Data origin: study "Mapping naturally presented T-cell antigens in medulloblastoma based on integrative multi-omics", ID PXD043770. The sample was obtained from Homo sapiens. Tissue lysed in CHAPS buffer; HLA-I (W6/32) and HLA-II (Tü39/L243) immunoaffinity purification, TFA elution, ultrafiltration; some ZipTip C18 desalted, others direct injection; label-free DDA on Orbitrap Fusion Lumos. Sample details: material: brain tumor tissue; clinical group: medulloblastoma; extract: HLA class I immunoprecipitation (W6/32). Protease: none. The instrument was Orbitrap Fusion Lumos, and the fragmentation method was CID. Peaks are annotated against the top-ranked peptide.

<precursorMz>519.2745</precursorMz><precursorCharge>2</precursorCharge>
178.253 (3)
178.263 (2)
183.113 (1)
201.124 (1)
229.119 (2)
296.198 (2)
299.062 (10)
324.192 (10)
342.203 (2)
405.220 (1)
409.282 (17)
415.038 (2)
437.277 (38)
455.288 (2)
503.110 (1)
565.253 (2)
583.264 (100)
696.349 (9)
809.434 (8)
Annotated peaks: 583.264 [y5], 696.349 [y6], 809.434 [y7], 405.220 [y7++], 229.119 [b2], 342.203 [b3], 455.288 [b4], 565.253 [y5-H2O], 324.192 [b3-H2O], 437.277 [b4-H2O], 201.124 [a2]
Sequence: EVIIPHSGW
Probability: 0.90
Modifications: none
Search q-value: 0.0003
Protein: Catenin delta-1 (CTNND1, O60716)
Stretches of unproven order: E1-V2, P5-W9